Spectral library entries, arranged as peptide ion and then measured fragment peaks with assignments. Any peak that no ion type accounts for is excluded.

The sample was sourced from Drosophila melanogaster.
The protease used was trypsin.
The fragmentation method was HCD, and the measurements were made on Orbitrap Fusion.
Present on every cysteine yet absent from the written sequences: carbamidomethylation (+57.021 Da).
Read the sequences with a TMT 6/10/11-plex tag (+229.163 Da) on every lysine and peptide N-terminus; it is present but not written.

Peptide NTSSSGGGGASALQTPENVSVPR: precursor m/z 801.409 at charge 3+
272.171, 999 <y2>
230.170, 995 <intact tag>
897.478, 993 <y8>
934.442, 532 <b9>
175.119, 446 <y1>
999.527, 373 <y9 isotope>
532.292, 372 <b3>
671.383, 366 <y6>
998.525, 360 <y9>
820.400, 346 <b7>
877.421, 326 <b8>
341.145, 320 <int. PEN>
619.324, 312 <b4>
706.355, 303 <b5>
458.269, 301 <y4>
1164.548, 290 <b12 isotope>
1093.512, 284 <b11 isotope>
1126.585, 274 <y10>
763.377, 264 <b6>
255.145, 264 <y2-NH3>
1092.507, 248 <b11>
1006.479, 247 <b10 isotope>
1005.479, 219 <b10>
1163.544, 219 <b12>
227.102, 199 <int. PE>
Certainty: very high